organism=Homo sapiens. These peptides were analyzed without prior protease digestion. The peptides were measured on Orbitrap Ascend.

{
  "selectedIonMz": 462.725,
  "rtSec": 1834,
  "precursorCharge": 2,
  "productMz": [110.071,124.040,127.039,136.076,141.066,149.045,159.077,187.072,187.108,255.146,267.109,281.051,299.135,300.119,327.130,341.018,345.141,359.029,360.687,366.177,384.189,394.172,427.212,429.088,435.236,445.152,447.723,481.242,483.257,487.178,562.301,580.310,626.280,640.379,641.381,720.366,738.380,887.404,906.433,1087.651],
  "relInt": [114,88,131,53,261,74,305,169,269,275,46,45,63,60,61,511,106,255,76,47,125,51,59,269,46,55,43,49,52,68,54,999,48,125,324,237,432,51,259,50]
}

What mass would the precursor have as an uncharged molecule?
Taking the proton mass 1.00728 off the m/z and then multiplying by 2 gives 923.435 Da.

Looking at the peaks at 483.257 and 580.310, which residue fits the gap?
The residue matching the gap of 97.053 is proline (P), residue mass 97.053.

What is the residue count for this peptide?
Residue count: 9.

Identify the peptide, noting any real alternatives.
GEGTPVEHV
Assignment confidence: secure
Not ruled out: n/a

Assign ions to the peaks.
255.146 [y2], 384.189 [y3], 483.257 [y4], 580.310 [y5], 738.380 [y7], 187.072 [b2], 345.141 [b4], 366.177 [y3-H2O], 562.301 [y5-H2O], 720.366 [y7-H2O], 360.687 [y7-H2O^2], 327.130 [b4-H2O], 159.077 [a2], 267.109 [int. EH], 110.071 [Imm-H]

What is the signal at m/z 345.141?
m/z 345.141 is identified as b4, representing the first 4 residues (GEGT), charge 1+.

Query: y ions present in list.
y2, y3, y4, y5 and y7.

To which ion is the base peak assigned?
At m/z 580.310 the ion is y5, which denotes the last 5 residues (PVEHV), charge 1+.

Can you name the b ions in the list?
b2 and b4.